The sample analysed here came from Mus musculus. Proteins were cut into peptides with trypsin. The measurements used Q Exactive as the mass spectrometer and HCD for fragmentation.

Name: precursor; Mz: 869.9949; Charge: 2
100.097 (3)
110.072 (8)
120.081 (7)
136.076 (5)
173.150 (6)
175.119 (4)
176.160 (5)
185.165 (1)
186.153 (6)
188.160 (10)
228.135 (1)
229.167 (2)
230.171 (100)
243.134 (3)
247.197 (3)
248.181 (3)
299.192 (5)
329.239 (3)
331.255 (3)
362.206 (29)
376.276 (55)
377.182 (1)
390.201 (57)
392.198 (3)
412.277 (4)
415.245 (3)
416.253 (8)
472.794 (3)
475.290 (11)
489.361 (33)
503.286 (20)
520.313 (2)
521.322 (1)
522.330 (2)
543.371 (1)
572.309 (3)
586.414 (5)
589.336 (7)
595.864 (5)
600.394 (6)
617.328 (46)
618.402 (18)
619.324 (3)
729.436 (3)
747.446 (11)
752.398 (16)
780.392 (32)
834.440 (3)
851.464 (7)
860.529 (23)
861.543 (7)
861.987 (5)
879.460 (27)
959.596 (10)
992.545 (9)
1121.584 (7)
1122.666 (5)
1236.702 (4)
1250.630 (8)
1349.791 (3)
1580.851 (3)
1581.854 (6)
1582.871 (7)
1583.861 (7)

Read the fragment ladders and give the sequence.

The precursor has m/z 869.9949 and charge 2+, which gives a neutral mass of 1737.975 Da.

Reading from the C-terminal end, the y series starts at water plus a proton (19.018):
y1 376.276: +357.258 = K(+229.16)
y2 489.361: +113.085 = L/I
y3 618.402: +129.041 = E
y4 747.446: +129.044 = E
y5 860.529: +113.083 = L/I
y6 959.596: +99.067 = V
y7 1122.666: +163.070 = Y
y8 1236.702: +114.036 = N
y9 1349.791: +113.089 = L/I
MH+ exceeds the last y ion by 389.19, corresponding to C(+57.02) with the terminal +229.16

b fragments, read from the N-terminus, starting with one proton (1.007):
b1 390.201: +389.194 = C(+57.02) with the terminal +229.16
b2 503.286: +113.085 = L/I
b3 617.328: +114.042 = N
b4 780.392: +163.064 = Y
b5 879.460: +99.068 = V
b6 992.545: +113.085 = L/I
b7 1121.584: +129.039 = E
b8 1250.630: +129.046 = E
MH+ - H2O - last b ion: 470.34 = a gap, perhaps K(+229.16) + L/I

It matches [+229.1629]-C[+57.0215]LNYVLEELK[+229.1629], which is 1737.974 Da by calculation. Caveat: nothing in these steps tells L from I.

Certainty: near certain, 99%
Peak annotations:
230.171 → tag ion
390.201 → b_1+
376.276 → y_1+
617.328 → b_3+
489.361 → y_2+
780.392 → b_4+
362.206 → a_1+
879.460 → b_5+
860.529 → y_5+
503.286 → b_2+
618.402 → y_3+
752.398 → a_4+
747.446 → y_4+
475.290 → a_2+
959.596 → y_6+
992.545 → b_6+
1250.630 → b_8+
1121.584 → b_7+
851.464 → a_5+
589.336 → a_3+
600.394 → y_3-H2O+
136.076 → imm(Y)
1122.666 → y_7+
1236.702 → y_8+
243.134 → int(LE)
1349.791 → y_9+
729.436 → y_4-H2O+
377.182 → int(NYV)
228.135 → int(LN)